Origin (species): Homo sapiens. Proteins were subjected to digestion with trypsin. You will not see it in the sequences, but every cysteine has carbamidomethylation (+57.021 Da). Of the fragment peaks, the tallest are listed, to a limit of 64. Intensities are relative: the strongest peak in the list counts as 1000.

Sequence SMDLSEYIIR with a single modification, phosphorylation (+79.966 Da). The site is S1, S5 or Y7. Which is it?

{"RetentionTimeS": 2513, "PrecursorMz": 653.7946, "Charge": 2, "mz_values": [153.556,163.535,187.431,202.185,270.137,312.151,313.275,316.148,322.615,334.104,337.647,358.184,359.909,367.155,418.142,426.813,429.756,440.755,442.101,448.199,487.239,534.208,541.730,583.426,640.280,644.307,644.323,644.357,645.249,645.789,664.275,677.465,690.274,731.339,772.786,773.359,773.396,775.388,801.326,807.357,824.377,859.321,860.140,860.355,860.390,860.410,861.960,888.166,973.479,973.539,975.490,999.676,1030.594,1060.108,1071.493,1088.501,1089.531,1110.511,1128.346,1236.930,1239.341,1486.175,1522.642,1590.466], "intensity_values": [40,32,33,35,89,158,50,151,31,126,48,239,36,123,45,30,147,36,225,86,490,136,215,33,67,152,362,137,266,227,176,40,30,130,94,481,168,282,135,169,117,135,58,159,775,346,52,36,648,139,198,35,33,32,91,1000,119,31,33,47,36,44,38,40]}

The position is Y7, as in SMDLSEY(+79.97)IIR. Y7, not S5, is consistent with y4 at 644.323 and y5 at 773.359. y6 at 860.390, y7 at 973.479 and y8 at 1088.501 can be matched with the modification on Y7, but not with it on S1.

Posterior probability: 99%
Annotation:
- y4, 644.323
- y5, 773.359
- y6, 860.390
- y7, 973.479
- y7^2, 487.239
- y8, 1088.501
- b3, 334.104
- y8-NH3, 1071.493
- b6-H2O, 645.249
- int(DLS), 316.148